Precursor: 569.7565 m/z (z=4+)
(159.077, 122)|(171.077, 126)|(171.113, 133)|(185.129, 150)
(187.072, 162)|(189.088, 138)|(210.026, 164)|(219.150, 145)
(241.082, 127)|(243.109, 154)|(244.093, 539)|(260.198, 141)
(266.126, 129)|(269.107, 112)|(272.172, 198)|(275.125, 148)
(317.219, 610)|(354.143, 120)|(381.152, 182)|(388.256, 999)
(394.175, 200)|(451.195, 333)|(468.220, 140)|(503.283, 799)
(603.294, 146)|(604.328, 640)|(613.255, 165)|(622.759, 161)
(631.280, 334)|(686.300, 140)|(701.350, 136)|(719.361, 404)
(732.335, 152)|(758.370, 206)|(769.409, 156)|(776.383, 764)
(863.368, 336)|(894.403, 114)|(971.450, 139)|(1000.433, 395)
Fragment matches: y2 (260.198), y3 (317.219), y4 (388.256), y5 (503.283), y6 (604.328), y7 (719.361), y8 (776.383), b5 (468.220), b6 (631.280), b7 (732.335), b8 (863.368), b9 (1000.433), b12²⁺ (686.300), y7-H2O (701.350), y8-H2O (758.370), b4-NH3 (394.175), b5-NH3 (451.195), b11-H2O²⁺ (613.255), a6 (603.294), int(EG-CO) (159.077), int(GL) (171.113), int(EG) (187.072), int(QGG) (243.109), int(QD) (244.093), int(HQ) (266.126), int(MH) (269.107), int(HQD) (381.152)
Suggested sequence: KD[Dehydrated]QGGYTMHQDQEGDTDAGLK
P(correct): 85%
Other candidates: other - 15%
Mods: dehydration on D2 | Calculated monoisotopic mass: 2274.9811 Da | Bonds covered: 13 of 20 | Taxon: Homo sapiens | Order not shown by the fragments: K1-G5, Q10-Q12, L20-K21

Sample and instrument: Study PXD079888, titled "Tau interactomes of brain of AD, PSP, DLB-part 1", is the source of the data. Species: Homo sapiens. The sample: material: postmortem brain; clinical group: dementia with Lewy bodies; treatment: pull-down with T18 anti-misfolded tau antibody. Enzymatic digestion was performed using trypsin. Spectra from Q Exactive, fragmentation method HCD.